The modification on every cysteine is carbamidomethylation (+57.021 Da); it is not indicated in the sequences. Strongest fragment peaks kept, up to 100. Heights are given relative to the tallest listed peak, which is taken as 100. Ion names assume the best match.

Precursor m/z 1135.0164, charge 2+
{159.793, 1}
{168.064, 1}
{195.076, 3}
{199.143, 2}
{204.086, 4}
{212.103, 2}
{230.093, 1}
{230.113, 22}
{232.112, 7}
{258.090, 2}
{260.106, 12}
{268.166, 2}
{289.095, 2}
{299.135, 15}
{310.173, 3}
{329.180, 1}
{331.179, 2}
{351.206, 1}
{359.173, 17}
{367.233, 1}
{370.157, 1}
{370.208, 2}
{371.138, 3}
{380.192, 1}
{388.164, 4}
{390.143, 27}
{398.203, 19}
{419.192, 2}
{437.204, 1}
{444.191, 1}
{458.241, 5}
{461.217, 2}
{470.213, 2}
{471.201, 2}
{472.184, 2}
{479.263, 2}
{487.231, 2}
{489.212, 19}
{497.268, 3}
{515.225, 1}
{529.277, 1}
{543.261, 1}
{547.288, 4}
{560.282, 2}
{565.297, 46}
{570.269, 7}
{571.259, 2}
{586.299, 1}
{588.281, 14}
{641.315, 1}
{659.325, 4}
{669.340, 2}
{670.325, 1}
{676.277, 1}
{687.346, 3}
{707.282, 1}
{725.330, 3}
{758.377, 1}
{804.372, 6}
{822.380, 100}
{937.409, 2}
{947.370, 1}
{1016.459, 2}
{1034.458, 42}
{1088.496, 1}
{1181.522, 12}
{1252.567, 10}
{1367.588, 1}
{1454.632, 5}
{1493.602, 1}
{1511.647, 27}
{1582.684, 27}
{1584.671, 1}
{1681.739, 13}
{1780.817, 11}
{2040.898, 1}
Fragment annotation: internal VV at 199.14 | b2-H2O at 212.10 | internal PC-CO at 230.09 | b2 at 230.11 | internal CV-CO at 232.11 | internal PC at 258.09 | internal CV at 260.11 | internal QC at 289.10 | y2 at 310.17 | internal CVV at 359.17 | internal QCV at 388.16 | b3 at 390.14 | internal PGTY at 419.19 | internal CVVV at 458.24 | a4 at 461.22 | b4-H2O at 471.20 | b4-NH3 at 472.18 | internal QCVV at 487.23 | b4 at 489.21 | y5-H2O at 547.29 | a5 at 560.28 | y5 at 565.30 | b5-H2O at 570.27 | b5-NH3 at 571.26 | b5 at 588.28 | b6-H2O at 669.34 | b6-NH3 at 670.33 | internal PCPGTY at 676.28 | b6 at 687.35 | y6 at 725.33 | b7 at 758.38 | y7-H2O at 804.37 | y7 at 822.38 | y8 at 937.41 | y9-H2O at 1016.46 | y9 at 1034.46 | b11 at 1088.50 | y10 at 1181.52 | y11 at 1252.57 | y12 at 1367.59 | y13 at 1454.63 | y14 at 1511.65 | y15 at 1582.68 | y16 at 1681.74 | y17 at 1780.82
Peptide: TQCVVVAGSDAFPDPCPGTYK
ID confidence: 99%
Modified residues: only the fixed ones
Elemental formula: C98H149N25O33S2
Theoretical neutral mass: 2268.0191 Da
Share of listed intensity explained: 85%
From protein: Adhesion G protein-coupled receptor L1 (ADGRL1, O94910)
Position in protein: 100-120
Precursor neutral mass: 2268.018 Da

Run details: Sampled organism(s): Homo sapiens. Protein cleavage by trypsin. The peptides were measured on Q Exactive. Charge deconvolution was applied to those fragments whose charge was readable.